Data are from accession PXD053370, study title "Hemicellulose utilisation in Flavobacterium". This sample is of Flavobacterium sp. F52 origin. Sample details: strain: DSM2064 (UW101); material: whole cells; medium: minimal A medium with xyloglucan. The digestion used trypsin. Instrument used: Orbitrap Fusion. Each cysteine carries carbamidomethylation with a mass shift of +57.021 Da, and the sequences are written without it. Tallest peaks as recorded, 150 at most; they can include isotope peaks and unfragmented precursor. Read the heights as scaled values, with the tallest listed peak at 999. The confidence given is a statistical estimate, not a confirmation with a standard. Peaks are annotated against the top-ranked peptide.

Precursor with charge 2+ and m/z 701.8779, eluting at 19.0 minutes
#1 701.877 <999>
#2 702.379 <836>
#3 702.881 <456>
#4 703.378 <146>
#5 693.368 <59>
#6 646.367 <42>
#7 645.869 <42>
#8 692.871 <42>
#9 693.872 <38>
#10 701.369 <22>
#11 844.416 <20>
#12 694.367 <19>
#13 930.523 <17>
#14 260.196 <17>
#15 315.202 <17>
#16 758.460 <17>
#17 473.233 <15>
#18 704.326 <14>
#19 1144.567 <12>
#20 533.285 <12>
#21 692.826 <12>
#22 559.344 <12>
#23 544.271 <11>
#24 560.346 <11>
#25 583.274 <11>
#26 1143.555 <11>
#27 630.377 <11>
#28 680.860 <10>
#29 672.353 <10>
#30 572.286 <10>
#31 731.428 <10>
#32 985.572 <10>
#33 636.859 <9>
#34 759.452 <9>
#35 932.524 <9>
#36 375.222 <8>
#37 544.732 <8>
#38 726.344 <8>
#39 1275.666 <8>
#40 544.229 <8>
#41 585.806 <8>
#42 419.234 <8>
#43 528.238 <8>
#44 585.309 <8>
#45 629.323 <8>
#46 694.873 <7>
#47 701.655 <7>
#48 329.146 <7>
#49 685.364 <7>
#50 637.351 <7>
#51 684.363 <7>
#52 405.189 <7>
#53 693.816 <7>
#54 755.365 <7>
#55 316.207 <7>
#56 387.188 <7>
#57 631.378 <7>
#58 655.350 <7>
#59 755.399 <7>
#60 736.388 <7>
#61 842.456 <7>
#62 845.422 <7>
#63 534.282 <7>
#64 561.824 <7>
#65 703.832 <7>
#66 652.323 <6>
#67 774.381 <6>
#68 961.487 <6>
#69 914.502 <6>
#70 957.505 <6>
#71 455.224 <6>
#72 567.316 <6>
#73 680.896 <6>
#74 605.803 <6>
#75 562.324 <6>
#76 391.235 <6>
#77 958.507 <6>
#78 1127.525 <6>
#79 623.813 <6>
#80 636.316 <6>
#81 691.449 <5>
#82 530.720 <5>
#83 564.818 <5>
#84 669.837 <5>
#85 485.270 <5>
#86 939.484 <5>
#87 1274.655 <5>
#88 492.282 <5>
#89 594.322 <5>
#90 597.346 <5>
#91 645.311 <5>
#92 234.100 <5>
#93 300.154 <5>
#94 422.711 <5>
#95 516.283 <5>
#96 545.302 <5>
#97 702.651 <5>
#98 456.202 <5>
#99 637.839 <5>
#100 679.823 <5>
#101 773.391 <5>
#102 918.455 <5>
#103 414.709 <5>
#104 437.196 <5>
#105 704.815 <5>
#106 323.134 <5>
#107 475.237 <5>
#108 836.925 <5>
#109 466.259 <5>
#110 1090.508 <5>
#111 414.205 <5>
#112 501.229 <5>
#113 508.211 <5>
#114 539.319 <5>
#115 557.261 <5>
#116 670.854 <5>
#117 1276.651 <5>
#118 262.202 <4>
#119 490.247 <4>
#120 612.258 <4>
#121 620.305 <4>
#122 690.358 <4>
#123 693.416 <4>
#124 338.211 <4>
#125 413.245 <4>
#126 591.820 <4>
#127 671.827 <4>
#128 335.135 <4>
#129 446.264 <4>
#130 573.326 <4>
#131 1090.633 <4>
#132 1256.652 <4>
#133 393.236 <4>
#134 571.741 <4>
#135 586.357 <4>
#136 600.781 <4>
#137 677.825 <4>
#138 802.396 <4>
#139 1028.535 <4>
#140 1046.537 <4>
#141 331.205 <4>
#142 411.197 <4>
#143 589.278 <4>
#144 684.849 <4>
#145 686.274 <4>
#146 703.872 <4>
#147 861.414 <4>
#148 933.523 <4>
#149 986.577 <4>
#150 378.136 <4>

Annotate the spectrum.
* 260.196 = y2
* 300.154 = internal LAD
* 329.146 = internal QEA
* 375.222 = y3
* 387.188 = b7++
* 414.205 = b8-NH3++
* 414.709 = b8-NH3++ isotope
* 422.711 = b8++
* 446.264 = y4
* 455.224 = b4-H2O
* 456.202 = b4-NH3
* 473.233 = b4
* 544.271 = b5
* 559.344 = y5
* 572.286 = b11++
* 585.309 = y11-H2O++
* 585.806 = y11-NH3++
* 594.322 = y11++
* 620.305 = b12-NH3++
* 629.323 = y12-NH3++
* 630.377 = y6
* 631.378 = y6 isotope
* 637.839 = y12++
* 692.871 = precursor-H2O++
* 693.368 = precursor-NH3++
* 693.872 = precursor-NH3++ isotope
* 701.877 = precursor++
* 702.379 = precursor++ isotope
* 702.881 = precursor++ 2nd isotope
* 703.378 = precursor++ 3rd isotope
* 731.428 = y7
* 755.365 = b7-H2O
* 773.391 = b7
* 842.456 = y8-NH3
* 844.416 = b8
* 845.422 = b8 isotope
* 930.523 = y9
* 939.484 = b9-H2O
* 957.505 = b9
* 958.507 = b9 isotope
* 1028.535 = b10
* 1143.555 = b11
* 1144.567 = b11 isotope
* 1256.652 = b12
* 1274.655 = y12
* 1275.666 = y12 isotope

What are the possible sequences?
  KSQEAQTALADLK (prob. 99%)

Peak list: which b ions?
b4, b5, b7, b8, b9, b10, b11 and b12.

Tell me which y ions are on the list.
y2, y3, y4, y5, y6, y7, y9, y11 and y12.

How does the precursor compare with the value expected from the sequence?
Since the calculated m/z is 701.8805, the error works out to -3.6 ppm.

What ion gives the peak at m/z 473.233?
m/z 473.233, ion b4, the first 4 residues (KSQE), charge 1+.